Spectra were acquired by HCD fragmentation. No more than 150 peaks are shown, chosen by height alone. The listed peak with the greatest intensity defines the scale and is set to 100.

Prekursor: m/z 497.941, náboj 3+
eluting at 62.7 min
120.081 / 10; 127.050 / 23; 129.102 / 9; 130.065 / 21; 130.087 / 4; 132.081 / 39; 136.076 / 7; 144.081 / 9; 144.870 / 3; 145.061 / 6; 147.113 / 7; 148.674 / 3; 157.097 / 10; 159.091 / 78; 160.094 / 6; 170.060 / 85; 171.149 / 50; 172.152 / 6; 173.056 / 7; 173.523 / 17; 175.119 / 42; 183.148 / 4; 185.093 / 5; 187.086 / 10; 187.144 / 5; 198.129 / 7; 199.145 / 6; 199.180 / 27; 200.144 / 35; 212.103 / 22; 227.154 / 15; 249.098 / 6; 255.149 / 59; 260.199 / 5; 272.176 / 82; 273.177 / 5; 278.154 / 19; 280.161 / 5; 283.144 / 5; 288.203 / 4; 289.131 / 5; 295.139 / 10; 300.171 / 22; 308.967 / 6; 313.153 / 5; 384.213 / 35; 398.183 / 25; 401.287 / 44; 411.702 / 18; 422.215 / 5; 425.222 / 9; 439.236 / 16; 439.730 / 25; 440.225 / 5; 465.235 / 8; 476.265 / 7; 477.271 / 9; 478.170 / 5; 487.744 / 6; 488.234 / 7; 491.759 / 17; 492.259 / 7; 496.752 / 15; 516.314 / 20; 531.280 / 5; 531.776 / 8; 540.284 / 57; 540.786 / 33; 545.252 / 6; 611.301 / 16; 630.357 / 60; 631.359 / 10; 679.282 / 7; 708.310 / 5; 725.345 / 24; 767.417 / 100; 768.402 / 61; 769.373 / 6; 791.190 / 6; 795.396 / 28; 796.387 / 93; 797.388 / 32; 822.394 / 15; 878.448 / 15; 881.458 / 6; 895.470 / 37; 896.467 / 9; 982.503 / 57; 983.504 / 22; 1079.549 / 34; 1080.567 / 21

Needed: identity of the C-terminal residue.
Arginine, i.e. R.

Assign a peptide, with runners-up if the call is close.
* WLLPSQHNDIIR (prob. 99%)

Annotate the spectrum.
175.119 is y1 +R, 288.203 is y2 +I, 401.287 is y3 +I, 516.314 is y4 +D, 630.357 is y5 +N, 767.417 is y6 +H, 384.213 is y6++, 895.470 is y7 +Q, 982.503 is y8 +S, 491.759 is y8++, 1079.549 is y9 +P, 540.284 is y9++, 300.171 is b2 +WL, 878.448 is y7-NH3, 439.236 is y7-H2O++, 439.730 is y7-NH3++, 531.280 is y9-H2O++, 531.776 is y9-NH3++, 272.176 is a2, 157.097 is internal PS-CO, 185.093 is internal PS, 295.139 is internal PSQ-H2O, 313.153 is internal PSQ, 679.282 is internal PSQHND, 159.091 is W immonium, 160.094 is W immonium M+1, 273.177 is a2 M+1, 492.259 is y8++ M+1, 540.786 is y9++ M+1, 631.359 is y5 M+1, 896.467 is y7 M+1, 983.504 is y8 M+1